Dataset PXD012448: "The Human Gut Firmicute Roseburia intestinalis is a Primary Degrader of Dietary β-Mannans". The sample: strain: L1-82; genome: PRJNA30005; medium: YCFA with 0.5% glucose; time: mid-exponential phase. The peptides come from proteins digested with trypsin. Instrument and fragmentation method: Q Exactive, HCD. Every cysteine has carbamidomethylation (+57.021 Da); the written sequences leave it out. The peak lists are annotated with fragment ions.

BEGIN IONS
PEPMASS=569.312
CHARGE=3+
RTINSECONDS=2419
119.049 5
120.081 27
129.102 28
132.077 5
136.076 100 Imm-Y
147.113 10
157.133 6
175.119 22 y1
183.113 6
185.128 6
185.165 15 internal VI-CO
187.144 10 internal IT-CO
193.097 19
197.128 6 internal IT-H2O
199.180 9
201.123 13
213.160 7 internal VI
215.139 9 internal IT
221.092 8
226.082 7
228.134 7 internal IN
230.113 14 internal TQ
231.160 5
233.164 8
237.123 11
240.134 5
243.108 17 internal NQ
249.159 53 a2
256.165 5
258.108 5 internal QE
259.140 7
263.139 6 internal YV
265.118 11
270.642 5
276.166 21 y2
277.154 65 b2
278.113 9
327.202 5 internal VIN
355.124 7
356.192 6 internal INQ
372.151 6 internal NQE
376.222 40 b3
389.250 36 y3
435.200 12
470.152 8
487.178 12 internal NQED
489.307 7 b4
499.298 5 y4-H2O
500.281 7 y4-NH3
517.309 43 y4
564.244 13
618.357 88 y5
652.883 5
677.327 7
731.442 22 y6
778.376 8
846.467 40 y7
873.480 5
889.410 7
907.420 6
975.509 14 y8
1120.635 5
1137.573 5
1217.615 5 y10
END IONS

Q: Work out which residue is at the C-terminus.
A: R = arginine.

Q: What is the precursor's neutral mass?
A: With 1.00728 as the proton mass, (m/z − 1.00728) × 3 = 1704.914 Da.

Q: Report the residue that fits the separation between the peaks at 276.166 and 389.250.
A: That is a gap of 113.084, so it matches leucine or isoleucine (L/I) (residue mass 113.084).

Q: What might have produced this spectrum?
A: LYVINQEDITQITR (prob. 99%)